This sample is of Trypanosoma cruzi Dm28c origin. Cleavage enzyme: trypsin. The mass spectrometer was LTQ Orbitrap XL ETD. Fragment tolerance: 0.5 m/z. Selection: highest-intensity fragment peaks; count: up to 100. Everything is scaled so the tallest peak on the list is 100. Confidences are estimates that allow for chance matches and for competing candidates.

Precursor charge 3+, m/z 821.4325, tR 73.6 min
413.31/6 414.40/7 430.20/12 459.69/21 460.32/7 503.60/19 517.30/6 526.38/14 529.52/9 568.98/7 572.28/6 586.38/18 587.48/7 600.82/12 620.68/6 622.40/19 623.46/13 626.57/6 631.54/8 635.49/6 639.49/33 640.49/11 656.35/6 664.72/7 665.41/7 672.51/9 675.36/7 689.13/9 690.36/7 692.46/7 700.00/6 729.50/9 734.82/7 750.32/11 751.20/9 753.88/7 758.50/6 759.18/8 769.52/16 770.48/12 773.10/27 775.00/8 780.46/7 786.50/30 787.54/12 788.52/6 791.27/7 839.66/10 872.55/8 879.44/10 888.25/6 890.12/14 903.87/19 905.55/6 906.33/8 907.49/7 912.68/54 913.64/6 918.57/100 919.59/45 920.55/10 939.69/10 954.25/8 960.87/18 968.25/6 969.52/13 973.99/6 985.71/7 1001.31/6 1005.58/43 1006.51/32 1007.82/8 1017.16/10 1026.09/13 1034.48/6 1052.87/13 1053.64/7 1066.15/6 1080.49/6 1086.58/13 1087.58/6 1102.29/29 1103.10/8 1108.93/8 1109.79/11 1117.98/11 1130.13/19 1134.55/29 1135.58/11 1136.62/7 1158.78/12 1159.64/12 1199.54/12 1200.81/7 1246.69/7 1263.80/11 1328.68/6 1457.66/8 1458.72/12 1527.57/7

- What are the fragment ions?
  430.20: y4, 529.52: y5 +V, 918.57: y8 +PYE, 1005.58: y9 +S, 1134.55: y10 +E, 1263.80: y11 +E, 689.13: y12^2 +L, 912.68: y16^2, 1117.98: y20^2, 526.38: b5, 639.49: b6 +L, 786.50: b7 +F, 1086.58: b10 +GDQ, 1199.54: b11 +L, 600.82: b11^2, 1328.68: b12 +E, 1457.66: b13 +E, 729.50: b13^2, 773.10: b14^2 +S, 1052.87: b19^2, 1102.29: b20^2 +V, 1158.78: b21^2 +L, 1246.69: y11-NH3, 622.40: b6-NH3, 769.52: b7-NH3, 758.50: a7, 787.54: b7 M+1, 919.59: y8 M+1, 1006.51: y9 M+1, 1087.58: b10 M+1, 1135.58: y10 M+1

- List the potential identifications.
  NIGQLLFGDQLEESPYEVAVLK (prob. 99%)

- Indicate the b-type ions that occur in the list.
  b5, b6, b7, b10, b11, b12, b13, b14, b19, b20 and b21.

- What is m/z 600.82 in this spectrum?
  What appears at m/z 600.82 is b11^2, namely the first 11 residues (NIGQLLFGDQL), charge 2+.

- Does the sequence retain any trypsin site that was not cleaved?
  There are none.

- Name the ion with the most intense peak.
  The ion y8 gives the peak at m/z 918.57; it corresponds to the last 8 residues (PYEVAVLK), charge 1+.